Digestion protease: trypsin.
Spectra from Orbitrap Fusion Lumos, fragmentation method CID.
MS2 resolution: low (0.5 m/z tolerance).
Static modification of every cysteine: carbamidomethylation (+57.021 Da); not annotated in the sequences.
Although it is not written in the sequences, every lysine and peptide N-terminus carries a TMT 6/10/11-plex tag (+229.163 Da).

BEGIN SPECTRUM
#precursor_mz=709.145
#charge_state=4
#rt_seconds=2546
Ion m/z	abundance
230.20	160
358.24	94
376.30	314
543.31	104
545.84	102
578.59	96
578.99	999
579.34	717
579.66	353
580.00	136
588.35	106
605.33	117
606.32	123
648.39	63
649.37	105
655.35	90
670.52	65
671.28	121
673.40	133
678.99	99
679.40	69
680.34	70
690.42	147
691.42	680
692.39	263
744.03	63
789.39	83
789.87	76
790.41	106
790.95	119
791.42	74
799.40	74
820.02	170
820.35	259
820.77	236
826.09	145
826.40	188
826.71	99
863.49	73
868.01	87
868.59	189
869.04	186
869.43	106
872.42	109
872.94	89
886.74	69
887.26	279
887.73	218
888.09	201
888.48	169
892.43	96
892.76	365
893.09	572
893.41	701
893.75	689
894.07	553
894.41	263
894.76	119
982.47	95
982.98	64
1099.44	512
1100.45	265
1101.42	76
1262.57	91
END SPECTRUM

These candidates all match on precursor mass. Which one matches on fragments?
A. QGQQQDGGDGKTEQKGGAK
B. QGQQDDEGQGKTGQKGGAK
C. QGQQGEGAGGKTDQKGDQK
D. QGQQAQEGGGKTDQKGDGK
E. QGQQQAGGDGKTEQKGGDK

Answer: E
Compare the matched b and y ions: 11 for A, 7 for B, 9 for C, 12 for D and 17 for E.

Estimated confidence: secure, 99%
Peak assignments: 358.24 -> b1+, 376.30 -> y1+, 543.31 -> b3+, 545.84 -> y6++, 578.99 -> b10++, 588.35 -> y4-NH3+, 605.33 -> y4+, 671.28 -> b4+, 679.40 -> y14+++, 744.03 -> b15+++, 799.40 -> b5+, 820.35 -> b18+++ or y18-H2O+++, 826.40 -> y18+++, 863.49 -> b13-H2O++, 868.01 -> y10++, 872.42 -> b13++, 982.47 -> y13++, 1099.44 -> b9+, 1100.45 -> b9+ iso1